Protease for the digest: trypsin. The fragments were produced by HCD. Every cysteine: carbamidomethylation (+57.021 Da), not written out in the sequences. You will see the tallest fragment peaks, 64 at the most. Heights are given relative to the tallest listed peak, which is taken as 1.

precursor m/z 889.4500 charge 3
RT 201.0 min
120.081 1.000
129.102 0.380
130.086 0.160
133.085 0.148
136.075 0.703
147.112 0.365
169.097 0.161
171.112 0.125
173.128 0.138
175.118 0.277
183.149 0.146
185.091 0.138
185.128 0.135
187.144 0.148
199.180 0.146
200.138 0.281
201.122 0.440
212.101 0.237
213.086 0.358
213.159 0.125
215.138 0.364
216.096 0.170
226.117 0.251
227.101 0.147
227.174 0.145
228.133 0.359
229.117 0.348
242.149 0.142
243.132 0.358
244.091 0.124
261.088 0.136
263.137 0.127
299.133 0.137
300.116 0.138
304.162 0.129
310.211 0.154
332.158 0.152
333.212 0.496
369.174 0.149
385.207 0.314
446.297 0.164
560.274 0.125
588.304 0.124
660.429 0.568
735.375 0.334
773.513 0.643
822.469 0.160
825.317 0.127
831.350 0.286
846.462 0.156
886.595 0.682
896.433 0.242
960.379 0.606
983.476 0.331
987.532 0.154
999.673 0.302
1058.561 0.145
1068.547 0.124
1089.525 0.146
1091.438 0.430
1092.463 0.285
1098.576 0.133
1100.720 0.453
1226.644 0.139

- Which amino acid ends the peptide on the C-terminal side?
  The residue is lysine (K).

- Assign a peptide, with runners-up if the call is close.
  SPDLSEAMEMMESQTLLLTLLSVK
Confidence in the match: secure

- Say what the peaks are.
  129.102 = y1-H2O; 130.086 = y1-NH3; 147.112 = y1; 185.091 = b2; 215.138 = y4-NH3++; 300.116 = b3; 333.212 = y3; 446.297 = y4; 660.429 = y6; 773.513 = y7; 831.350 = b8; 886.595 = y8; 960.379 = b9; 999.673 = y9; 1091.438 = b10; 1100.720 = y10

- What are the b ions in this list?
  b2, b3, b8, b9 and b10.

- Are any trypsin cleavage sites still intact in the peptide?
  Zero.

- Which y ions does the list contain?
  y1, y3, y4, y6, y7, y8, y9 and y10.